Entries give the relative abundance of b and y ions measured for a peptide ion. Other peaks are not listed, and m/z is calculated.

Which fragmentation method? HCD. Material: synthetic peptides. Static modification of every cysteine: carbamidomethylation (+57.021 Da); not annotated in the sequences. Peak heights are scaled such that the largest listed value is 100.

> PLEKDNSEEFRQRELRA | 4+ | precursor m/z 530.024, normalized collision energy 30
211.144	12	b(2)
359.209	4	y(8)(3+)
512.262	42	y(12)(3+)
550.605	12	y(13)(3+)
593.303	29	y(14)(3+)
636.317	100	y(15)(3+)
674.012	62	y(16)(3+)

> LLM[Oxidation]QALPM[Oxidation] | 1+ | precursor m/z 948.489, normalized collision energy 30
166.053	6	y(1)
227.175	7	b(2)
263.106	97	y(2)
374.211	22	b(3)
376.190	22	y(3)
502.269	16	b(4)
573.307	100	b(5)
686.391	22	b(6)

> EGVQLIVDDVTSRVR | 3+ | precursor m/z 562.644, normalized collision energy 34
175.119	10	y(1)
187.071	16	b(2)
274.187	2	y(2)
286.140	4	b(3)
309.688	1	y(5)(2+)
359.222	28	y(6)(2+)
414.198	3	b(4)
416.735	37	y(7)(2+)
474.249	18	y(8)(2+)
517.320	1	y(4)
523.783	64	y(9)(2+)
527.282	2	b(5)
580.325	100	y(10)(2+)
618.368	3	y(5)
636.867	81	y(11)(2+)
700.896	36	y(12)(2+)
717.437	3	y(6)
750.431	4	y(13)(2+)
778.941	5	y(14)(2+)
832.464	3	y(7)
947.490	3	y(8)
1046.559	2	y(9)

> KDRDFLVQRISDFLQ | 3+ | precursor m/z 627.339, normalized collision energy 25
147.076	10	y(1)
244.129	1	b(2)
260.160	2	y(2)
437.743	2	b(7)(2+)
636.365	2	b(10)(2+)
679.881	1	b(11)(2+)
737.394	12	b(12)(2+)
810.928	69	b(13)(2+)
867.470	100	b(14)(2+)